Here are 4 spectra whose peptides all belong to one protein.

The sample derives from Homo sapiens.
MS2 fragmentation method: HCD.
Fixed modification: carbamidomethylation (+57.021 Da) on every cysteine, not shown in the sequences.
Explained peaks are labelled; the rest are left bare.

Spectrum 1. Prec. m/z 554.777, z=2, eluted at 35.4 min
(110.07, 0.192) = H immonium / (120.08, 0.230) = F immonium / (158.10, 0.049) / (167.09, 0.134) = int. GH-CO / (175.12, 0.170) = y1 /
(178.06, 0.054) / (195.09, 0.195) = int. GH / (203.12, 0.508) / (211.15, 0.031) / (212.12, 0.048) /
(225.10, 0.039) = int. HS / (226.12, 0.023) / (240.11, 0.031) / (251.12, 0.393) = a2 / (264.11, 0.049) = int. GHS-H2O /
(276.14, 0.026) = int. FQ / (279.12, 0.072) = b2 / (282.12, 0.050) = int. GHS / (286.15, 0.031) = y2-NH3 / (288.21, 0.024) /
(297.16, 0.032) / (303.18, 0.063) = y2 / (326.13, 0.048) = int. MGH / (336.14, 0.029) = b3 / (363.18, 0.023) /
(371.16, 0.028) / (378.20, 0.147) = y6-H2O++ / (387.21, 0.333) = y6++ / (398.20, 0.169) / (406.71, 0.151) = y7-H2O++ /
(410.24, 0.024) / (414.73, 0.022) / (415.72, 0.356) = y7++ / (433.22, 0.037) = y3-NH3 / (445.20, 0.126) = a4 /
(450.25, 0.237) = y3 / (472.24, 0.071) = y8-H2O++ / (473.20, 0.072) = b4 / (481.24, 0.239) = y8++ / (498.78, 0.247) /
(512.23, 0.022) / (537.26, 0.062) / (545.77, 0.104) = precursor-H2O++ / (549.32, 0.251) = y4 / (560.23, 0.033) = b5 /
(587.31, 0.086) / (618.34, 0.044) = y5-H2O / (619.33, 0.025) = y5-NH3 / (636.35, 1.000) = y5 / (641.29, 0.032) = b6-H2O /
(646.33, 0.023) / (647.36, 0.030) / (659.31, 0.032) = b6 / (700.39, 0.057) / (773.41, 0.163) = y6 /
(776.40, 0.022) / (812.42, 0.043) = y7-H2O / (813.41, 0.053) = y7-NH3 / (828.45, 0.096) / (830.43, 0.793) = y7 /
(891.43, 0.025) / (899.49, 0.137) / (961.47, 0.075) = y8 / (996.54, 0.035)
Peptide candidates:
* FMGHSVFQR - 99%

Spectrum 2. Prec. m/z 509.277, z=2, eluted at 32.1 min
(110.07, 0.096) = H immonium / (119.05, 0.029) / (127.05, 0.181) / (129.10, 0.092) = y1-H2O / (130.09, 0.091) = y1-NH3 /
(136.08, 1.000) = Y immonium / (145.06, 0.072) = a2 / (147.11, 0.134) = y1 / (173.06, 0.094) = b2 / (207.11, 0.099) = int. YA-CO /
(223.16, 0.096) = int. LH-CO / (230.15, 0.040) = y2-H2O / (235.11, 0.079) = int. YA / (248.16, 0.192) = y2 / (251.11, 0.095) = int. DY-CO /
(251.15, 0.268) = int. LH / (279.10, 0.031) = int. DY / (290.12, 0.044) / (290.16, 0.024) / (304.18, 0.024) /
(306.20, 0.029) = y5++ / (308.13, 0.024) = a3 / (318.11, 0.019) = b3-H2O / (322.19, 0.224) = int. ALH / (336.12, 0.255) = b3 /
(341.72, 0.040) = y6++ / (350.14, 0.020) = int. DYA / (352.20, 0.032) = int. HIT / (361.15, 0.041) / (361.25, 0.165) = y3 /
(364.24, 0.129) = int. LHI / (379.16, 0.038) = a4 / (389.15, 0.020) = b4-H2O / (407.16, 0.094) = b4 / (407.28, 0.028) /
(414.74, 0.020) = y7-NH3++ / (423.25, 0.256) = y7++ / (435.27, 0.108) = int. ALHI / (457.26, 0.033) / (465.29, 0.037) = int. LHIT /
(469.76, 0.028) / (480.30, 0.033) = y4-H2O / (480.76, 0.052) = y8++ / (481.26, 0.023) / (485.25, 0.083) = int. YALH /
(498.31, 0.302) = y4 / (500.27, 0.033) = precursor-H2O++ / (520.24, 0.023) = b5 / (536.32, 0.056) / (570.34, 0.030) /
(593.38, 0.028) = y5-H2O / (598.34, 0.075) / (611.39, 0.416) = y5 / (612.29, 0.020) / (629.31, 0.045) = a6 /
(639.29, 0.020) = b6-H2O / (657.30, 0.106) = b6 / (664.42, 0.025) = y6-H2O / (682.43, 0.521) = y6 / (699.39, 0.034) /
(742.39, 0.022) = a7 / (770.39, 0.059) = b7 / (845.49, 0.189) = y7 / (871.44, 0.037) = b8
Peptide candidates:
* GDYALHITK - 99%

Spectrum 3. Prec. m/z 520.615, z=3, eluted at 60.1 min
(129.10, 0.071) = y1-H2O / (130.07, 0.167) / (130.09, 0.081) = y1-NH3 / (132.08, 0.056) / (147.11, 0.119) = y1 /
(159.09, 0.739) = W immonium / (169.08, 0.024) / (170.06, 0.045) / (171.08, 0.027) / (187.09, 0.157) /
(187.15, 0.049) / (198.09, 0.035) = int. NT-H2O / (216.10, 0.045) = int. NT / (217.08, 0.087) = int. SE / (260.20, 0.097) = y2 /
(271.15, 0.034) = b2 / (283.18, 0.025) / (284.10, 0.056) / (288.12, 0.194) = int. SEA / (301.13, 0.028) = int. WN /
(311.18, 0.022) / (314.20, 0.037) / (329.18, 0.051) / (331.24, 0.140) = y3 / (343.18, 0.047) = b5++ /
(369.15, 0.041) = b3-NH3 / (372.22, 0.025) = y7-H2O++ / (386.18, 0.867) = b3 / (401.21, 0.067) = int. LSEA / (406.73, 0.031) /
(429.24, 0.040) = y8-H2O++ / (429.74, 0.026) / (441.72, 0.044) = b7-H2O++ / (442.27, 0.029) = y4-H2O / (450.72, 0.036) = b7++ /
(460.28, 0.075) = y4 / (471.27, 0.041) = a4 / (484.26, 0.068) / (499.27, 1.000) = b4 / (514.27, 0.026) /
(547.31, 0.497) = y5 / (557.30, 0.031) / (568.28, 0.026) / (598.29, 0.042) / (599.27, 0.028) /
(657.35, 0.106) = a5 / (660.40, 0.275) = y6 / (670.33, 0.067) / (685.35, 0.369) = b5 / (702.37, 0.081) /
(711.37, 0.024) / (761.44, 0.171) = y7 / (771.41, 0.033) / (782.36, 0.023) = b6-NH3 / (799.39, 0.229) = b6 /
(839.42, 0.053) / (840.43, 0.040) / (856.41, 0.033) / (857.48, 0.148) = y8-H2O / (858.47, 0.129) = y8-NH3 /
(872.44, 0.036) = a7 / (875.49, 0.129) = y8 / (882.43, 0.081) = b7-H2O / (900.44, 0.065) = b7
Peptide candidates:
* RNDLWNTLSEALK - 99%

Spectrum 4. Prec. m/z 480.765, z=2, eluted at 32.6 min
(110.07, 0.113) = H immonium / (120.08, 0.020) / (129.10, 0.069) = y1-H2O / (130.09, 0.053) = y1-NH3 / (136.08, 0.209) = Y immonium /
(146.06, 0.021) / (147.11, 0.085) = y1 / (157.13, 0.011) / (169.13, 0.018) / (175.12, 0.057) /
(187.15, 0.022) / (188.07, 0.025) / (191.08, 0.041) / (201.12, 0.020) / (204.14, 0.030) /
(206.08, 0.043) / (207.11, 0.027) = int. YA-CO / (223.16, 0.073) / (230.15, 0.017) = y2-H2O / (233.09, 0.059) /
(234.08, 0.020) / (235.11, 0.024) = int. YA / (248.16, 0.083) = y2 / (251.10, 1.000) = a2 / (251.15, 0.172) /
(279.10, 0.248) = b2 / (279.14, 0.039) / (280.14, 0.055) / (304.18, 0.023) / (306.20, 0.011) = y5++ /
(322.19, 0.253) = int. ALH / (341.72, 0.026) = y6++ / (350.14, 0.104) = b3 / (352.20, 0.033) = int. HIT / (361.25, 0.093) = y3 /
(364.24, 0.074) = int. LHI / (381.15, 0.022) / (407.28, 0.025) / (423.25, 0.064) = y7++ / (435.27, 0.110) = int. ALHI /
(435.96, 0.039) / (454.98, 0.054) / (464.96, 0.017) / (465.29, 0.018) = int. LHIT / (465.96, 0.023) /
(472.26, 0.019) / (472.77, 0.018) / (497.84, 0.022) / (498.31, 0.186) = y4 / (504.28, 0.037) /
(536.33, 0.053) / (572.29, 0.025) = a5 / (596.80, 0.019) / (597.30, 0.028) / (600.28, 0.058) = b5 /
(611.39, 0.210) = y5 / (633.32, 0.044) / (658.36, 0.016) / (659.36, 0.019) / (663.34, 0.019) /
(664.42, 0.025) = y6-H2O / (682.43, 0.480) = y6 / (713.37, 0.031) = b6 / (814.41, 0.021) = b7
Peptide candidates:
* DYALHITK - 99%

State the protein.
Thyrotropin-releasing hormone-degrading ectoenzyme (TRHDE, Q9UKU6).

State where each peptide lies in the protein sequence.
GDYALHITK (411-419), DYALHITK (412-419), FMGHSVFQR (585-593), RNDLWNTLSEALK (609-621).

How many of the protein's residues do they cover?
The peptides cover 31 of the 1069 residues, i.e. 3%.